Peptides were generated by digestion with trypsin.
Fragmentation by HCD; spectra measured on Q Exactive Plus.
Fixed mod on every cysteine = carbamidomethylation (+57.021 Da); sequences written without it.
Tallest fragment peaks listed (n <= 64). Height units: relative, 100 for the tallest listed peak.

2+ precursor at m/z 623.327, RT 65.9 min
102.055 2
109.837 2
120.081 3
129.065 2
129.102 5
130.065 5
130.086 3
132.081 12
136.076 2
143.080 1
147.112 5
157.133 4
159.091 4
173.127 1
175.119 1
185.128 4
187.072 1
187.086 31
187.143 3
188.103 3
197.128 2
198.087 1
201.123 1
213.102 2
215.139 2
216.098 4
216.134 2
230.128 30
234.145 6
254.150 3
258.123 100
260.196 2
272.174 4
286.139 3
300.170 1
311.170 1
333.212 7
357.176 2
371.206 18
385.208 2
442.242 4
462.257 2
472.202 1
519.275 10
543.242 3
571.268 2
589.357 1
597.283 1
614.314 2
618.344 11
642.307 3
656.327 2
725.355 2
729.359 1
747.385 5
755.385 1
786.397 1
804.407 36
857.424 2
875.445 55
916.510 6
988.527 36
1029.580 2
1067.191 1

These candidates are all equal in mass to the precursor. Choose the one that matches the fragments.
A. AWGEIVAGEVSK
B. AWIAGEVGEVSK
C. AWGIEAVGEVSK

Choice B, AWIAGEVGEVSK.

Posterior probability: 99%
Labelled peaks: 258.123 is b2 | 875.445 is y9 | 988.527 is y10 | 804.407 is y8 | 230.128 is a2 | 371.206 is b3 | 618.344 is y6 | 519.275 is y5 | 333.212 is y3 | 234.145 is y2 | 747.385 is y7 | 129.102 is y1-H2O | 147.112 is y1 | 185.128 is int(IA) | 159.091 is imm. W | 272.174 is int(WI-CO) | 442.242 is b4 | 157.133 is int(IA-CO) | 286.139 is int(GEV) | 130.086 is y1-NH3 | 357.176 is int(AGEV) | 462.257 is y4 | 216.134 is y2-H2O | 102.055 is imm. E | 129.065 is int(AG) | 614.314 is precursor-H2O²⁺ | 385.208 is int(VGEV) | 187.072 is int(GE) | 300.170 is int(WI) | 786.397 is y8-H2O